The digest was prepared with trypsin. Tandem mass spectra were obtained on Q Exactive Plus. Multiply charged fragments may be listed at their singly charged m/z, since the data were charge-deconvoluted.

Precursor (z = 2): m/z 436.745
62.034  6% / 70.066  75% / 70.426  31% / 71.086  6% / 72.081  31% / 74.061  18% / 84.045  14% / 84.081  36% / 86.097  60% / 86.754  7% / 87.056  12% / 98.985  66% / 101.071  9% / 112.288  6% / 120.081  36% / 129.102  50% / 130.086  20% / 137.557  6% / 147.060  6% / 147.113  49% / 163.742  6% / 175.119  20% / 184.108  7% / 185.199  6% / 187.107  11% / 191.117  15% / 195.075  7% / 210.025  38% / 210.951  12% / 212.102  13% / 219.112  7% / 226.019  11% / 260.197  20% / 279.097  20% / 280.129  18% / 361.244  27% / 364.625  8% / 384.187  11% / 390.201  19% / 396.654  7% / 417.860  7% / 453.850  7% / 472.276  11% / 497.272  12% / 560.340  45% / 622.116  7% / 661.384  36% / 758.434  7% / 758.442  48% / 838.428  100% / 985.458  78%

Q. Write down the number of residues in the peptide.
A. It has 8 residues.

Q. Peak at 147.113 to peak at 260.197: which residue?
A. The distance between the peaks is 113.084, which fits the residue mass of leucine or isoleucine (L/I), 113.084.

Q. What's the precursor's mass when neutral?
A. 871.475 Da [(m/z − 1.00728) × 2].

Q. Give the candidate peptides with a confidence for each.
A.
1) NPTAQTLK (confidence 99%)

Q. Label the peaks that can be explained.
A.
* 70.066 = immonium P
* 86.097 = immonium L/I
* 129.102 = y1-H2O
* 147.113 = y1
* 758.442 = y7
* 560.340 = y5
* 661.384 = y6
* 84.081 = immonium K-NH3
* 361.244 = y3
* 260.197 = y2
* 130.086 = y1-NH3
* 74.061 = immonium T
* 84.045 = immonium Q-NH3
* 212.102 = b2
* 87.056 = a1
* 472.276 = y4-NH3
* 384.187 = b4
* 101.071 = immonium Q
* 184.108 = a2
* 195.075 = b2-NH3

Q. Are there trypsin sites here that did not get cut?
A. Zero.

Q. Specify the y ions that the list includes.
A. y1, y2, y3, y5, y6 and y7.

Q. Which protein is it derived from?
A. Outer membrane protein OmpA (SAMN05444388_104100, A0A1M6V6X6), residues 51 to 58; the same sequence is also encoded elsewhere (other genes: 1).

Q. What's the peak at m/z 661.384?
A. What appears at m/z 661.384 is y6, namely the last 6 residues (TAQTLK), charge 1+.